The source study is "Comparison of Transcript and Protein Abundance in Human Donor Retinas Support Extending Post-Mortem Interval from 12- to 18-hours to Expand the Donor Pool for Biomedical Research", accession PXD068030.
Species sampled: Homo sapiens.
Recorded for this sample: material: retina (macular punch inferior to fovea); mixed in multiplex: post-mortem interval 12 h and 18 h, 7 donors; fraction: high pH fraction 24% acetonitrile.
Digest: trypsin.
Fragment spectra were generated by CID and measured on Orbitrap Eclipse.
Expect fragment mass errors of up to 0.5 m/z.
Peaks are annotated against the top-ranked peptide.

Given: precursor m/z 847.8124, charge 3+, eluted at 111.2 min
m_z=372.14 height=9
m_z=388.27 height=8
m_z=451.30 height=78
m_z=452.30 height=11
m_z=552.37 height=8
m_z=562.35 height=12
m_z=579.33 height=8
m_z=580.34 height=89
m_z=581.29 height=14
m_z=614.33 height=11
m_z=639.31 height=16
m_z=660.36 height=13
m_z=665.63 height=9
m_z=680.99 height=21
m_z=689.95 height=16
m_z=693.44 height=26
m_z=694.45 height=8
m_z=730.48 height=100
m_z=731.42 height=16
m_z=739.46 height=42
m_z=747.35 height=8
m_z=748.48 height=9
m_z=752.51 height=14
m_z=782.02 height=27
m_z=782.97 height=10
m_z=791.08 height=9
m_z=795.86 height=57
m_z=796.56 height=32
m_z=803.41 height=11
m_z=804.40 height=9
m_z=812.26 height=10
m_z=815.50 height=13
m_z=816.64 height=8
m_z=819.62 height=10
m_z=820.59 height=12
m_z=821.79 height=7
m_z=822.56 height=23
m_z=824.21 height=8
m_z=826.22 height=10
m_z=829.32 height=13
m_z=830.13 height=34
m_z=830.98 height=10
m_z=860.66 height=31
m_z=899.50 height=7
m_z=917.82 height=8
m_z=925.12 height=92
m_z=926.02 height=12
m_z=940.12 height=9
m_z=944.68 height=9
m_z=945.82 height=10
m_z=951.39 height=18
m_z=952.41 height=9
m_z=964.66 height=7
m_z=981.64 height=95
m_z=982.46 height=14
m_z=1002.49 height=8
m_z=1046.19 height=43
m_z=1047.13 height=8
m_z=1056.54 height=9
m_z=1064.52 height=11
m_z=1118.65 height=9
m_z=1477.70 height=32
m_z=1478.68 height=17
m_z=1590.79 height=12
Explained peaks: 451.30 [y1]; 580.34 [y2]; 693.44 [y3]; 822.56 [y4]; 951.39 [y5]; 1064.52 [y6]; 660.36 [b3]; 639.31 [b8++]; 689.95 [b9++]; 1477.70 [b10]; 1590.79 [b11]; 795.86 [b11++]; 860.66 [b12++]; 925.12 [b13++]; 981.64 [b14++]; 1046.19 [b15++]; 562.35 [y2-H2O]; 680.99 [b9-H2O++]; 730.48 [b10-H2O++]; 739.46 [b10++ or b4-H2O]; 452.30 [y1 13C]; 581.29 [y2 13C]; 694.45 [y3 13C]; 952.41 [y5 13C]; 1478.68 [b10 13C]
Leading candidate: (tmtpro)-LLEPLDYETVIEELEK(tmtpro), probability 90%
Modifications: a TMTpro tag on the N-terminus and a TMTpro tag on K16
Elemental formula: C104[13C]14H191N19[15N]4O37
Calculated mass: 2540.4122 Da
Error: +1.2 ppm
Explained intensity: 67%
Cleavages seen: 9 of 15
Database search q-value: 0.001
Residues the ladder does not order: L1-E3, P4-E8